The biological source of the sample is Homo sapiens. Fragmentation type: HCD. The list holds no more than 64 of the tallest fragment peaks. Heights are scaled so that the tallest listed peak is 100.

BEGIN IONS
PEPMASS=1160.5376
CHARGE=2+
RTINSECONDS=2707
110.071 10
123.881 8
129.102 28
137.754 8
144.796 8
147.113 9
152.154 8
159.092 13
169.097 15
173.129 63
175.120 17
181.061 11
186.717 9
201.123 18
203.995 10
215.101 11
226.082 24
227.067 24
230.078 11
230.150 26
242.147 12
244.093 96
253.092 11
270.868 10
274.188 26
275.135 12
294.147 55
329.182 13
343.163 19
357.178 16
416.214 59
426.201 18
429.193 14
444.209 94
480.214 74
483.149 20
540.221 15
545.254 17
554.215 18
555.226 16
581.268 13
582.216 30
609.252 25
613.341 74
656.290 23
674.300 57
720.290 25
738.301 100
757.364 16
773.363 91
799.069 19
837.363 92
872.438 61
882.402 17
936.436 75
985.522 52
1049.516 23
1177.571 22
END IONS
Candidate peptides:
1. SLQDVGGDANWQLVVEEGEM(+15.99)K	0.99
PTMs: oxidation on M20 | Calculated mass: 2319.0689 Da | Error: -3.6 ppm | Taxon: Homo sapiens
Ions assigned:
129.102 y1-H2O
147.113 y1
159.092 Imm-W
173.129 a2
201.123 b2
215.101 internal DV
230.078 internal GGD
230.150 y2-CH4SO
244.093 internal QD
294.147 y2
329.182 b3
343.163 internal QDV
357.178 internal LQD
416.214 a4
426.201 b4-H2O
444.209 b4
480.214 y4
545.254 y5-CH4SO
609.252 y5
674.300 y6-CH4SO
720.290 y6-H2O
738.301 y6
773.363 y7-CH4SO
837.363 y7
872.438 y8-CH4SO
936.436 y8
985.522 y9-CH4SO
1049.516 y9
1177.571 y10